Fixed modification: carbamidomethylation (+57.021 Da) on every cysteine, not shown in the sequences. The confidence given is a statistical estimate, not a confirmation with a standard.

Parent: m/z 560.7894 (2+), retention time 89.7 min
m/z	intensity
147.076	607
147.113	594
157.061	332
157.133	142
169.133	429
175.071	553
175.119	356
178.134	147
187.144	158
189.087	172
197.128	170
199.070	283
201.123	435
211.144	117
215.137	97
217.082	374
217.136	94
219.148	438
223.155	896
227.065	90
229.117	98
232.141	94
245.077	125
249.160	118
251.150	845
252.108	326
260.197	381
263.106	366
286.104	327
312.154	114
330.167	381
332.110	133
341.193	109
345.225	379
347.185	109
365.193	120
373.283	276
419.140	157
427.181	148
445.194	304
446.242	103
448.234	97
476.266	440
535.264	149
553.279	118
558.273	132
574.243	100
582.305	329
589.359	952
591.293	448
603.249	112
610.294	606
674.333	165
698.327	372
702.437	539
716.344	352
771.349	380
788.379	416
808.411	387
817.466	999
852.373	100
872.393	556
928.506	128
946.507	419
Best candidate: SSEDISEIIK - 99%
Molecular formula: C47H81N11O20; Calculated monoisotopic mass: 1119.5659 Da; Mass error: -1.5 ppm; Bond coverage: 7 of 9; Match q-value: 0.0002
Peak labels:
147.076 a2
147.113 y1
157.061 b2-H2O
175.071 b2
260.197 y2
286.104 b3-H2O
312.154 internal ISE-H2O
330.167 internal ISE
332.110 internal SED
373.283 y3
419.140 b4
445.194 internal SEDI
589.359 y5
702.437 y6
817.466 y7
928.506 y8-H2O
946.507 y8

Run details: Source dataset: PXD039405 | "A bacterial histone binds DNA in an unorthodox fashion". Experimental condition: organism: Bdellovibrio bacteriovorus; material: cells; extract: whole cell extract; method: Q Exactive, HCD, 120 min gradient. The protein sample was treated with trypsin for digestion. The method of fragmentation was HCD.